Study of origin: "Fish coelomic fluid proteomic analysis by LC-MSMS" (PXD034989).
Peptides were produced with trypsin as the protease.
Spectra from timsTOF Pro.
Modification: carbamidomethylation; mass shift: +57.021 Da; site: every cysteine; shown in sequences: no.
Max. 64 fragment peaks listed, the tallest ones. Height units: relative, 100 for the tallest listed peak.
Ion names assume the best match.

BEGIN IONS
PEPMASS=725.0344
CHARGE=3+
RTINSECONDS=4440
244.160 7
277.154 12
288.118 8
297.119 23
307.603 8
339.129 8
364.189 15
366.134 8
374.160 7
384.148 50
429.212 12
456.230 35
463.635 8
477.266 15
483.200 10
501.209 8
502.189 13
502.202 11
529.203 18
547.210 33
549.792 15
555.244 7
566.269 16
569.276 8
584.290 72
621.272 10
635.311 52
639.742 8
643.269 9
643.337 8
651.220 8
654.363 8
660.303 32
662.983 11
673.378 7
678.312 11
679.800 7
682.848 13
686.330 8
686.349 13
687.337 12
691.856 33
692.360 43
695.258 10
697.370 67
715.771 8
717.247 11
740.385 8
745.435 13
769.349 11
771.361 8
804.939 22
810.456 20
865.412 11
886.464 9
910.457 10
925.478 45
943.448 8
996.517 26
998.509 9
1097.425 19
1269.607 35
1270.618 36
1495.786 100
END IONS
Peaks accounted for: 456.230: y4, 584.290: y5 +Q, 697.370: y6 +I, 810.456: y7 +L, 925.478: y8 +D, 996.517: y9 +A, 1269.607: y12 +GDT, 635.311: y12^2, 691.856: y13^2 +I, 1495.786: y14 +L, 804.939: y15^2 +L, 886.464: y16^2 +Y, 678.312: b6, 566.269: y5-H2O, 682.848: y13-H2O^2, 297.119: b3-H2O, 384.148: b4-H2O, 547.210: b5-H2O, 660.303: b6-H2O, 277.154: internal YL, 288.118: internal DTA, 477.266: internal SYLL, 692.360: y13^2 isotope, 1270.618: y12 isotope
Match: EGQSYLLIGDTADLIQSGHR (very strong)
Modifications: none; Calculated mass: 2172.0811 Da; Share of listed intensity explained: 67%; Bonds covered: 11 of 19; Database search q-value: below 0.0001; Observed mass: 2172.081 Da